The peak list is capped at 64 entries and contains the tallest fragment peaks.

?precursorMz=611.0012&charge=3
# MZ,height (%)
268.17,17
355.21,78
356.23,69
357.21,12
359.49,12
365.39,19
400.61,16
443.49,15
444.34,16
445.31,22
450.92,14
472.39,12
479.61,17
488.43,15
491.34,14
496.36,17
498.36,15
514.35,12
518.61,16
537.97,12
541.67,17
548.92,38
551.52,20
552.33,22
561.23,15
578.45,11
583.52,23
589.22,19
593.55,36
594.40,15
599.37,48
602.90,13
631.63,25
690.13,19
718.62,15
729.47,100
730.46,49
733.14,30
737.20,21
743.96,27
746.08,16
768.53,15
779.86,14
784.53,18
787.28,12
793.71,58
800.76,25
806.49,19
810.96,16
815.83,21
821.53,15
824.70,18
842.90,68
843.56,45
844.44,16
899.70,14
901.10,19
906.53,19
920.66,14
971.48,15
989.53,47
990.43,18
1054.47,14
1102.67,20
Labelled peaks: y6 = 729.47 | b16^2+ or y7 = 842.90 | b15^2+ = 793.71 | y6 iso1 = 730.46 | b12-18^2+ or y5-17 = 599.37 | b10 = 989.53 | b6 = 631.63 | b4 = 445.31 | b14^2+ = 737.20 | b11 = 1102.67 | b10 iso1 = 990.43 | y8 = 899.70 | y3 = 359.49 | b5-18 = 514.35
Match: MTIVSVGDEGIIEQIVK
Estimated confidence: high, 90%
Mods: none | Precursor error: +0.5 ppm | Explained intensity: 34% | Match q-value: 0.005 | Residues the ladder does not order: M1-V4, S5-V6, G7-E9, I12-Q14, V16-K17

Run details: Species in the dataset: Bathymodiolus thermophilus and Bathymodiolus azoricus. Sample conditions: material: gill tissue. Enzymatic digestion was performed using trypsin. MS2 resolution: low (0.5 m/z tolerance).